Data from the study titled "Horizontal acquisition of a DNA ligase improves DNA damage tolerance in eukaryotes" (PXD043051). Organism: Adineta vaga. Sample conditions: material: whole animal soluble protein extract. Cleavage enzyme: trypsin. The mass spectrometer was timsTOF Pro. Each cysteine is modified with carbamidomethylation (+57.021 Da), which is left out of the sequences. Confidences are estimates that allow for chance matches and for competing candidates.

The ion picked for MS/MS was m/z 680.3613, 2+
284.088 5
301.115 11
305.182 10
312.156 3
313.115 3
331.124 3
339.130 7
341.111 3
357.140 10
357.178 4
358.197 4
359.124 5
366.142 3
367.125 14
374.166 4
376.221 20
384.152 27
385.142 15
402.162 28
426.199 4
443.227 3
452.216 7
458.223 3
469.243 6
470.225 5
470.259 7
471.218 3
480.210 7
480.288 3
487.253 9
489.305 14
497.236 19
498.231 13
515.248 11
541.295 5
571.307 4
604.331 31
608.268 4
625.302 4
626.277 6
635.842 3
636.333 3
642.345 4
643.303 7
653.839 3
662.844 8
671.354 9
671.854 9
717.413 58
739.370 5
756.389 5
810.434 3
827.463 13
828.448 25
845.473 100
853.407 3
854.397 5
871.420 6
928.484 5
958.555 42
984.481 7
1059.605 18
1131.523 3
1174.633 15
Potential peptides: {"ANDTIQLDIATGK": "high"}
Modifications: none | Molecular formula: C57H98N16O22 | Precursor mass error: +2.9 ppm | Protein match: 40S ribosomal protein S4 (XAT740_LOCUS31731, A0A815HQB2)
Identified fragments: 305.182 y3 | 376.221 y4 | 489.305 y5 | 604.331 y6 | 717.413 y7 | 845.473 y8 | 958.555 y9 | 1059.605 y10 | 1174.633 y11 | 301.115 b3 | 402.162 b4 | 515.248 b5 | 643.303 b6 | 756.389 b7 | 871.420 b8 | 827.463 y8-H2O | 828.448 y8-NH3 | 635.842 y12-H2O²⁺ | 636.333 y12-NH3²⁺ | 284.088 b3-NH3 | 384.152 b4-H2O | 385.142 b4-NH3 | 497.236 b5-H2O | 625.302 b6-H2O | 626.277 b6-NH3 | 739.370 b7-NH3 | 853.407 b8-H2O | 854.397 b8-NH3 | 374.166 a4 | 487.253 a5 | 671.354 prec-H2O²⁺ | 671.854 prec-NH3²⁺ | 313.115 internal NDT-H2O | 331.124 internal NDT | 357.178 internal QLD | 458.223 internal DTIQ | 470.259 internal IQLD